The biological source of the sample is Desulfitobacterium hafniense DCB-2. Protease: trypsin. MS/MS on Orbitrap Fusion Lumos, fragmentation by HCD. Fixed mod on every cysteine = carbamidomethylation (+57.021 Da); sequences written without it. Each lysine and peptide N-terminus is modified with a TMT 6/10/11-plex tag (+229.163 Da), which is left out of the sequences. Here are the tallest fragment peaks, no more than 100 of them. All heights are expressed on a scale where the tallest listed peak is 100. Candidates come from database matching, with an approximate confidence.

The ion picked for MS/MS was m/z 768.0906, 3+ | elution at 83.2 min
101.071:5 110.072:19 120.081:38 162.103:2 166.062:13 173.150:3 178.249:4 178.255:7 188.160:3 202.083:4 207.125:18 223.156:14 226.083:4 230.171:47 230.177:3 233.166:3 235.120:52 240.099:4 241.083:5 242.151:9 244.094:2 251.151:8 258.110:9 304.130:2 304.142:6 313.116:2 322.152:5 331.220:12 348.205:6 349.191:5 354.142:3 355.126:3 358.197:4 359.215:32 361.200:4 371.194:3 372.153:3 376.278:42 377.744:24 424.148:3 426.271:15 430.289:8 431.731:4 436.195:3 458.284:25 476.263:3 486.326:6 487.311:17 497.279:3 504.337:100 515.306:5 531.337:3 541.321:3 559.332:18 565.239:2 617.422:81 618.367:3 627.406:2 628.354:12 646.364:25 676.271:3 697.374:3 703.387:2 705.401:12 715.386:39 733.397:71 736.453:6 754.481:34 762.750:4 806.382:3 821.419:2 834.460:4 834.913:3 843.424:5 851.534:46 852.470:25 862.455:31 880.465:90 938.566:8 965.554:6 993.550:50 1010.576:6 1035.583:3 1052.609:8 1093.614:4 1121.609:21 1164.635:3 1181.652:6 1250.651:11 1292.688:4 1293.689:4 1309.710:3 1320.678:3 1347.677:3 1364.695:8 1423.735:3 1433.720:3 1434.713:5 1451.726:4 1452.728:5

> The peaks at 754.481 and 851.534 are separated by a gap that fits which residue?
Gap of 97.053 observed, consistent with residue mass 97.053 for proline (P).

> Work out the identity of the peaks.
y1	376.278
y2	504.337
y3	617.422
y4	754.481
y4++	377.744
y5	851.534
y5++	426.271
y6	938.566
y7	1052.609
y8	1181.652
y9	1309.710
b1	359.215
b2	458.284
b3	559.332
b4	646.364
b5	733.397
b6	880.465
b7	993.550
b8	1121.609
b9	1250.651
b10	1364.695
b11	1451.726
b13++	843.424
y2-H2O	486.326
y2-NH3	487.311
y7-NH3	1035.583
y8-NH3	1164.635
y9-NH3	1292.688
y10-NH3++	703.387
b3-H2O	541.321
b4-H2O	628.354
b5-H2O	715.386
b6-H2O	862.455
b10-NH3	1347.677
b11-H2O	1433.720
b11-NH3	1434.713
b13-NH3++	834.913
a1	331.220
a2	430.289
a3	531.337
a4	618.367
a5	705.401
a6	852.470
a7	965.554
a8	1093.614
a11	1423.735
int NS	202.083
int PH-CO	207.125
int HI-CO	223.156
int EN-H2O	226.083
int PH	235.120
int QE-H2O	240.099
int LQ	242.151
int EN	244.094
int HI	251.151
int QE	258.110
int SPH-H2O	304.142
int SPH	322.152
int PHI	348.205
int QEN-H2O	354.142
int LQE	371.194
int QEN	372.153
int NSPH	436.195
int PHIQ	476.263
Imm-Q	101.071
Imm-H	110.072
Imm-F	120.081
cleaved tag	230.171
y9-NH3 isotope	1293.689
b11 isotope	1452.728

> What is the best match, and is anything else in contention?
EVTSSFLQENSPHIQK
Certainty: 0.99

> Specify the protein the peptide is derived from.
Putative cell wall binding repeat 2-containing protein (Dhaf_2155, B8FS51), residues 300 to 315.

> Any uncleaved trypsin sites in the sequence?
Missed cleavages: none.

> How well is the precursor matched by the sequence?
The calculated m/z is 768.0863, so the error is +5.6 ppm.